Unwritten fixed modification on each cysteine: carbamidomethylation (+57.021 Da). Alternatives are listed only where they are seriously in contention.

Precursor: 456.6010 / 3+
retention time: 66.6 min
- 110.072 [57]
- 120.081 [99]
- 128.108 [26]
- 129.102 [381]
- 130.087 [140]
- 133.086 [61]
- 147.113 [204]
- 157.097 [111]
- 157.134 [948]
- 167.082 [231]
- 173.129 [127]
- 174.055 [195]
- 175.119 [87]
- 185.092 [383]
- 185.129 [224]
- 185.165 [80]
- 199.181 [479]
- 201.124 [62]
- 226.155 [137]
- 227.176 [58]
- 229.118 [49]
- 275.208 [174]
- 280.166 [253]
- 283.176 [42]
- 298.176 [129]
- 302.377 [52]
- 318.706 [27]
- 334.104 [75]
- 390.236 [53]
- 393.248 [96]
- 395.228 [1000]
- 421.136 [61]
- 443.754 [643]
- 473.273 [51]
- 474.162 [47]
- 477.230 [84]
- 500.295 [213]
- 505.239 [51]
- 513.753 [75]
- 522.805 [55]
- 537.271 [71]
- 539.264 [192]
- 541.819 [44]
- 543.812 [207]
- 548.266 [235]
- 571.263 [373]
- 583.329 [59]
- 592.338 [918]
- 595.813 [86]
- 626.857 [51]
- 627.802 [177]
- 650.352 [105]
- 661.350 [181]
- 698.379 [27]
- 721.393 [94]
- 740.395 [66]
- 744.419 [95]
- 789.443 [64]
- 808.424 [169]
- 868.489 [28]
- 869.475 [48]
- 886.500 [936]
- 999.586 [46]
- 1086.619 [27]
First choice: ALPSIPKLANSEK
Match probability: 99%
Modified residues: none
Monoisotopic mass: 1366.7820 Da
Mass error: -0.6 ppm
Bond coverage: 9 of 12
Neutral mass: 1366.781 Da
Peak annotations: y1-H2O+ 129.102; y1-NH3+ 130.087; y1+ 147.113; internal PS-CO 157.097; a2+ 157.134; internal PS-H2O 167.082; internal SI-CO 173.129; internal PS 185.092; b2+ 185.129; internal SI 201.124; internal PK 226.155; internal LPS-H2O 280.166; internal LPS 298.176; y7++ 395.228; y8++ 443.754; y4+ 477.230; y9++ 500.295; y10++ 543.812; y5+ 548.266; y11-H2O++ 583.329; y11++ 592.338; y6+ 661.350; y7+ 789.443; y8-H2O+ 868.489; y8-NH3+ 869.475; y8+ 886.500; y9+ 999.586; y10+ 1086.619

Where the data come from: This one is from Homo sapiens. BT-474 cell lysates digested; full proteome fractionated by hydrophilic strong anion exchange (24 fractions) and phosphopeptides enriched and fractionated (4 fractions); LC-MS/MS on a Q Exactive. Sample conditions: material: cultured breast cancer cells; fraction: 01. Proteins were subjected to digestion with trypsin. The fragments were produced by HCD.